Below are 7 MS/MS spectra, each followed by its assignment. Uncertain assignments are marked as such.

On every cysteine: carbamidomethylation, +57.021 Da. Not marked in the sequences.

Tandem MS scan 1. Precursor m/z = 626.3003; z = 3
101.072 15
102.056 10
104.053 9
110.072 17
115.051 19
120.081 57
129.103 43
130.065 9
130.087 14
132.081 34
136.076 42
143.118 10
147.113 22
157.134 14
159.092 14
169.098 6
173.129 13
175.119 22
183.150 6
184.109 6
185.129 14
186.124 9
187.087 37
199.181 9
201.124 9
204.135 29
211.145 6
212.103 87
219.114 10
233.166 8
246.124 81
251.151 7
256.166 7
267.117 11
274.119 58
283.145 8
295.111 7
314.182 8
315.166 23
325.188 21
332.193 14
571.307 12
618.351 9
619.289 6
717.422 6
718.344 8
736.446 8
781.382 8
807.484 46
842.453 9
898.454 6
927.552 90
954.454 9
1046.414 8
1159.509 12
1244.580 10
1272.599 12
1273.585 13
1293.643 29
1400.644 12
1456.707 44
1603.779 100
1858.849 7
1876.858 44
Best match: SWFYGYRDDELLQGK 0.90
Intensity explained: 45%; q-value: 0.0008; Protein's organism: Trypanosoma brucei; Neutral mass: 1875.879 Da
What each peak is: Imm-Q = 101.072; Imm-E = 102.056; Imm-F = 120.081; y1-H2O = 129.103; y1-NH3 = 130.087; Imm-Y = 136.076; y1 = 147.113; Imm-W = 159.092; y2-H2O = 186.124; y2 = 204.135; a2 = 246.124; b2 = 274.119; y3-H2O = 314.182; y3-NH3 = 315.166; y3 = 332.193; y11 = 1293.643; y12 = 1456.707; y13 = 1603.779

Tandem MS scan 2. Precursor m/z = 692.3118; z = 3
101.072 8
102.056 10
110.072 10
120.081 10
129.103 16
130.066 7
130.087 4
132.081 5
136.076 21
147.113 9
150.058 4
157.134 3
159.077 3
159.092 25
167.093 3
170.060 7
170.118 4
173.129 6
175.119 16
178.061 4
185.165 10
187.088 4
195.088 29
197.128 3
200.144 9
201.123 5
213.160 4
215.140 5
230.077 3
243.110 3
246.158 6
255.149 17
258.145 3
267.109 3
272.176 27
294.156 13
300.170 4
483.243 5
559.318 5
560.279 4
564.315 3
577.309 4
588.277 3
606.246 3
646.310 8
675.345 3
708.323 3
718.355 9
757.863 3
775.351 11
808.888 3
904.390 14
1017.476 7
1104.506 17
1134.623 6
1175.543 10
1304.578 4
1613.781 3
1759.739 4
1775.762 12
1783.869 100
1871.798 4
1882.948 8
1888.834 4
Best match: KGNAVEGDDAGDDNEPSSLGK 0.60
Neutral mass: 2073.914 Da
What each peak is: Imm-E = 102.056; y1-H2O = 129.103; y1-NH3 = 130.087; y1 = 147.113; a3 = 272.176; b3 = 300.170; y13 = 1304.578; y18 = 1775.762; b19 = 1871.798

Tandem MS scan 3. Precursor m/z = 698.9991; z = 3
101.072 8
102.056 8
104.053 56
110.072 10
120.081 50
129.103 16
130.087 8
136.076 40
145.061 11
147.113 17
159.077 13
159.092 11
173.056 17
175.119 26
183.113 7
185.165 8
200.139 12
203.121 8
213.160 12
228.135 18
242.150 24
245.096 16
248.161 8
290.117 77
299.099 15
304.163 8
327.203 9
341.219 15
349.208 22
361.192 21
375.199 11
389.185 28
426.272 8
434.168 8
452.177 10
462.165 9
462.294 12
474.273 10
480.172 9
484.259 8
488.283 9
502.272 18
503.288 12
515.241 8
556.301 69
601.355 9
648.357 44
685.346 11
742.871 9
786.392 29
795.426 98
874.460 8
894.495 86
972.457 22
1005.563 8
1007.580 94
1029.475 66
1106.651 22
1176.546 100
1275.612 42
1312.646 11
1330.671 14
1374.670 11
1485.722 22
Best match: DGSGYIQVVFGGETEPFHR 0.99
Intensity explained: 42%; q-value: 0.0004; Protein's organism: Trypanosoma brucei; Neutral mass: 2093.975 Da
What each peak is: Imm-Q = 101.072; Imm-E = 102.056; Imm-H = 110.072; Imm-F = 120.081; Imm-Y = 136.076; a2 = 145.061; b2 = 173.056; y1 = 175.119; b4-H2O = 299.099; internal QVV = 327.203; internal IQV = 341.219; a5 = 452.177; b5-H2O = 462.165; internal QVVF = 474.273; b5 = 480.172; y9(2+) = 515.241; y4 = 556.301; y5 = 685.346; y13-H2O(2+) = 742.871; y6 = 786.392; y8 = 972.457; y9 = 1029.475; y10 = 1176.546; y11 = 1275.612; y12 = 1374.670; y13-NH3 = 1485.722

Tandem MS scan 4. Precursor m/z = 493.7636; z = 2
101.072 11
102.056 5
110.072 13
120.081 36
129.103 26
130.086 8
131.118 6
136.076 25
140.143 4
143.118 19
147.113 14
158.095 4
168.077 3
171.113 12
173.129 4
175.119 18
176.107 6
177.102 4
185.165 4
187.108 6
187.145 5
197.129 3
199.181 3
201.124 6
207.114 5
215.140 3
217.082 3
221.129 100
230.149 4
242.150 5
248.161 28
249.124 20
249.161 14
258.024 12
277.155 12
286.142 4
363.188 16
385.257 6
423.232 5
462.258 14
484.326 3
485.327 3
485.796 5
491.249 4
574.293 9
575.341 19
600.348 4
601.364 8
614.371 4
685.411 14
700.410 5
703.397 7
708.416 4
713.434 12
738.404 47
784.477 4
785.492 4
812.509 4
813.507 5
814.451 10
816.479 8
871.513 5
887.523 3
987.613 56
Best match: TFYLVDTK 0.99
Intensity explained: 52%; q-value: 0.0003; Protein's organism: Trypanosoma brucei; Neutral mass: 985.513 Da
What each peak is: Imm-F = 120.081; y1-H2O = 129.103; y1-NH3 = 130.086; Imm-Y = 136.076; y1 = 147.113; internal DT = 217.082; a2 = 221.129; y2-H2O = 230.149; y2 = 248.161; b2 = 249.124; internal YL-CO = 249.161; internal YL = 277.155; y3 = 363.188; y4 = 462.258; internal YLVD = 491.249; y5 = 575.341; y6 = 738.404

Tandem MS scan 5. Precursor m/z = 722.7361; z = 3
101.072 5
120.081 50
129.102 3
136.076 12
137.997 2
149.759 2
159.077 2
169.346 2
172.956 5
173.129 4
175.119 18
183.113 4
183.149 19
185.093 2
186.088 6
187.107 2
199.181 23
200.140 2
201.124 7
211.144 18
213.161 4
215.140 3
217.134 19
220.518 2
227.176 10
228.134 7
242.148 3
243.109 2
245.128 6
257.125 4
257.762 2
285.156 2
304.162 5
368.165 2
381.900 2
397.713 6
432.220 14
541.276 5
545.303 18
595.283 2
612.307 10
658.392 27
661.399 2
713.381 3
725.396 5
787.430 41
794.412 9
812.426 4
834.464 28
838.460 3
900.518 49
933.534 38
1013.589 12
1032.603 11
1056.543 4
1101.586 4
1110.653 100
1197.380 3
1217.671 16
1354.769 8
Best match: VQQNAAISPFPLLELLQER 0.99
Intensity explained: 76%; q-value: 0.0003; Protein's organism: Trypanosoma brucei; Neutral mass: 2165.186 Da
What each peak is: Imm-Q = 101.072; Imm-F = 120.081; internal IS-CO = 173.129; y1 = 175.119; internal IS-H2O = 183.113; internal PL-CO = 183.149; internal SP = 185.093; internal NA = 186.088; internal LL-CO = 199.181; a2 = 200.140; internal IS = 201.124; internal PL = 211.144; internal PF-CO = 217.134; internal LL = 227.176; b2 = 228.134; internal LQ = 242.148; internal QN = 243.109; internal PF = 245.128; internal QQ = 257.125; y2 = 304.162; y3 = 432.220; b5 = 541.276; y4 = 545.303; b6-NH3 = 595.283; b6 = 612.307; y5 = 658.392; b7 = 725.396; y6 = 787.430; b8-H2O = 794.412; b8 = 812.426; y7 = 900.518; y8 = 1013.589; b10 = 1056.543; y9 = 1110.653; y11 = 1354.769

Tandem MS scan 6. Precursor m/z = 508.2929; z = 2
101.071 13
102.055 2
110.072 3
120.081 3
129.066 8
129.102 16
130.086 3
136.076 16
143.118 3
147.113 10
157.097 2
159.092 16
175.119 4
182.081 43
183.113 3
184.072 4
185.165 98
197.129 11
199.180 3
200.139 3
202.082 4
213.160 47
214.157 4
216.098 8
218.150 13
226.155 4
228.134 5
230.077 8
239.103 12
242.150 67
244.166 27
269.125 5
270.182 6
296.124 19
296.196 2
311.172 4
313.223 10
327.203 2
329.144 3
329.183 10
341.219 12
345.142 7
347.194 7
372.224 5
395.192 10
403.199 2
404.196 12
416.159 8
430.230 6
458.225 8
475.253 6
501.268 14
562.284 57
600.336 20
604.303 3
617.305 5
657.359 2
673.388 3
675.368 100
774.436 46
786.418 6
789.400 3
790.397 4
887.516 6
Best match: GALVISQEAK 0.99
Intensity explained: 65%; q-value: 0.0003; Protein's organism: Trypanosoma brucei; Neutral mass: 1014.571 Da
What each peak is: a2 = 101.071; Imm-E = 102.055; b2 = 129.066; y1-H2O = 129.102; y1-NH3 = 130.086; y1 = 147.113; internal LV-CO = 185.165; y2-H2O = 200.139; internal LV = 213.160; a3 = 214.157; internal SQ = 216.098; y2 = 218.150; b3 = 242.150; a4 = 313.223; internal QEA = 329.144; y3-H2O = 329.183; b4 = 341.219; internal SQE = 345.142; y3 = 347.194; y4-NH3 = 458.225; y4 = 475.253; y5 = 562.284; y6-H2O = 657.359; y6 = 675.368; y7 = 774.436; y8 = 887.516

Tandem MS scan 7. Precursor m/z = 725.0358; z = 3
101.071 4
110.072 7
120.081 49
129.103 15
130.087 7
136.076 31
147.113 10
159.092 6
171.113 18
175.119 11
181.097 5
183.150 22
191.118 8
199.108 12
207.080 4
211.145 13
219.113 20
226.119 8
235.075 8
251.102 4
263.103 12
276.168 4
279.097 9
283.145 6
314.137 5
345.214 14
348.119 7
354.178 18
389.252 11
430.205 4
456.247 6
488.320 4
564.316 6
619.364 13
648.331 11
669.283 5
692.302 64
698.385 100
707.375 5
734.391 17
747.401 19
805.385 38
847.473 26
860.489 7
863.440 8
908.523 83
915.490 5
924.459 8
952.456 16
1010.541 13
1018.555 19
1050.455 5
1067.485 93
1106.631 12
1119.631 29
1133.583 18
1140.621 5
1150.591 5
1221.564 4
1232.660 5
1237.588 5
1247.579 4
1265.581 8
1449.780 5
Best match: RSGEFDIFDPTPLPQQPTK 0.99
Intensity explained: 66%; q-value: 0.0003; Protein's organism: Trypanosoma brucei; Neutral mass: 2172.086 Da
What each peak is: Imm-Q = 101.071; Imm-F = 120.081; y1-H2O = 129.103; y1-NH3 = 130.087; y1 = 147.113; internal PT-CO = 171.113; internal PT-H2O = 181.097; internal PL-CO = 183.150; internal PT = 199.108; internal PL = 211.145; internal PQ = 226.119; internal FD = 263.103; internal DPT = 314.137; y3 = 345.214; internal PQQ = 354.178; b4 = 430.205; y4-NH3 = 456.247; internal PLPQQ = 564.316; b6 = 692.302; y6 = 698.385; b7 = 805.385; y15-H2O(2+) = 863.440; y8 = 908.523; a8 = 924.459; b8 = 952.456; b9-NH3 = 1050.455; b9 = 1067.485; y10 = 1106.631; a11 = 1237.588; b11-H2O = 1247.579; b11 = 1265.581

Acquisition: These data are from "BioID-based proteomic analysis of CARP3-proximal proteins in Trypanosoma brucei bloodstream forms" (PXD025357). Sample: Trypanosoma brucei. Proteins were proteolysed with trypsin. MS instrument: Q Exactive. These are deconvoluted peaks, so an ion of higher charge, the precursor included, can appear at its 1+ m/z.